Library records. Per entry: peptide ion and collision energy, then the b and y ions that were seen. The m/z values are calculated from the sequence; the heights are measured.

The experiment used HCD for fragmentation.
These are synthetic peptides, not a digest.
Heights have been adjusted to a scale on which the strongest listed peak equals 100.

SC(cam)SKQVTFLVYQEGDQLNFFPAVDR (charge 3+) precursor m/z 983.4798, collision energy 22
175.119|8 <y1>;
290.146|21 <y2>;
389.214|7 <y3>;
460.251|6 <y4>;
526.266|12 <b9(2+)>;
557.304|100 <y5>;
575.800|11 <b10(2+)>;
603.817|4 <y10(2+)>;
704.373|75 <y6>;
785.882|11 <b13(2+)>;
791.372|14 <b7>;
818.392|8 <y14(2+)>;
851.441|19 <y7>;
899.923|14 <y15(2+)>;
935.936|11 <b16(2+)>;
938.440|13 <b8>;
965.484|55 <y8>;
992.478|13 <b17(2+)>;
1049.499|10 <b18(2+)>;
1051.524|20 <b9>;
1078.568|18 <y9>;
1079.534|10 <y18(2+)>;
1123.033|20 <b19(2+)>;
1150.593|34 <b10>;
1196.568|17 <b20(2+)>;
1206.627|5 <y10>;
1313.656|11 <b11>;
1321.654|6 <y11>;
1378.675|12 <y12>;
1507.718|9 <y13>;
1635.776|6 <y14>

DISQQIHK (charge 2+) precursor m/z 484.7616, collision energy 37
147.113|20 <y1>;
229.118|35 <b2>;
263.161|1 <y4(2+)>;
284.172|100 <y2>;
316.150|4 <b3>;
327.190|1 <y5(2+)>;
370.706|15 <y6(2+)>;
397.256|21 <y3>;
411.709|1 <b7(2+)>;
427.248|1 <y7(2+)>;
444.209|2 <b4>;
525.314|14 <y4>;
572.267|3 <b5>;
653.373|5 <y5>;
685.352|1 <b6>;
740.405|68 <y6>;
822.410|1 <b7>

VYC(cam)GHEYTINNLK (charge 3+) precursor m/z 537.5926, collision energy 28
147.113|5 <y1>;
260.197|2 <y2>;
263.139|10 <b2>;
309.129|1 <b5(2+)>;
373.650|2 <b6(2+)>;
374.240|2 <y3>;
423.170|1 <b3>;
488.283|7 <y4>;
566.293|13 <y9(2+)>;
594.804|13 <y10(2+)>;
601.367|6 <y5>;
617.250|1 <b5>;
674.819|100 <y11(2+)>;
702.414|9 <y6>;
746.293|1 <b6>;
756.351|95 <y12(2+)>;
865.478|9 <y7>;
909.356|1 <b7>;
994.520|8 <y8>;
1010.404|1 <b8>;
1131.579|1 <y9>;
1188.601|3 <y10>

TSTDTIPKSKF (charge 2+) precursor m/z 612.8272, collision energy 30
166.086|14 <y1>;
189.087|29 <b2>;
290.135|2 <b3>;
294.181|6 <y2>;
381.213|10 <y3>;
405.162|12 <b4>;
410.750|2 <y7(2+)>;
468.263|3 <y8(2+)>;
506.209|11 <b5>;
509.308|5 <y4>;
518.787|27 <y9(2+)>;
530.288|4 <b10(2+)>;
562.303|12 <y10(2+)>;
606.361|100 <y5>;
619.293|5 <b6>;
719.445|13 <y6>;
820.493|15 <y7>;
931.473|2 <b9>;
935.520|18 <y8>;
1036.567|18 <y9>;
1123.599|3 <y10>

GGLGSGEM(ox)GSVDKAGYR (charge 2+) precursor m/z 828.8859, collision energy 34
175.119|30 <y1>;
228.134|11 <b3>;
285.156|7 <b4>;
338.182|7 <y2>;
372.188|7 <b5>;
395.204|38 <y3>;
466.241|47 <y4>;
550.264|16 <y10(2+)>;
594.336|84 <y5>;
614.785|5 <y11(2+)>;
643.296|21 <y12(2+)>;
686.812|28 <y13(2+)>;
709.363|49 <y6>;
715.322|32 <y14(2+)>;
771.865|15 <y15(2+)>;
800.375|6 <y16(2+)>;
808.431|30 <y7>;
895.463|23 <y8>;
952.485|100 <y9>;
1099.520|22 <y10>;
1228.563|6 <y11>;
1285.584|17 <y12>;
1372.616|5 <y13>;
1429.638|8 <y14>

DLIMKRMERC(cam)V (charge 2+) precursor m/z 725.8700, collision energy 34
118.086|2 <y1>;
229.118|43 <b2>;
278.117|9 <y2>;
342.202|21 <b3>;
425.705|2 <y6(2+)>;
434.218|15 <y3>;
473.243|2 <b4>;
489.752|4 <y7(2+)>;
555.272|5 <y8(2+)>;
563.261|5 <y4>;
587.315|27 <b9(2+)>;
611.815|7 <y9(2+)>;
667.331|7 <b10(2+)>;
668.357|100 <y10(2+)>;
694.301|12 <y5>;
757.439|3 <b6>;
850.402|2 <y6>;
888.479|1 <b7>;
978.497|1 <y7>;
1017.522|6 <b8>;
1109.538|1 <y8>

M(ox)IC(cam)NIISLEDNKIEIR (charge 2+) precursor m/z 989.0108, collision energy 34
175.119|18 <y1>;
261.127|18 <b2>;
288.203|25 <y2>;
417.246|12 <y3>;
421.157|23 <b3>;
530.330|12 <y4>;
535.200|23 <b4>;
608.830|6 <y10(2+)>;
648.284|28 <b5>;
658.425|5 <y5>;
772.468|33 <y6>;
858.951|4 <y14(2+)>;
887.495|17 <y7>;
1016.537|25 <y8>;
1129.621|22 <y9>;
1216.653|100 <y10>;
1329.737|85 <y11>;
1442.821|15 <y12>;
1556.864|19 <y13>;
1716.895|15 <y14>

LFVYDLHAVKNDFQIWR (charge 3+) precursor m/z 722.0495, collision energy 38
175.119|78 <y1>;
261.160|100 <b2>;
361.198|9 <y2>;
474.282|9 <y3>;
553.791|8 <y8(2+)>;
602.341|10 <y4>;
707.373|38 <y11(2+)>;
749.409|69 <y5>;
763.915|18 <y12(2+)>;
864.436|19 <y6>;
902.960|9 <y14(2+)>;
952.494|7 <y15(2+)>;
978.479|45 <y7>;
1106.574|72 <y8>;
1205.643|64 <y9>;
1276.680|75 <y10>;
1413.739|9 <y11>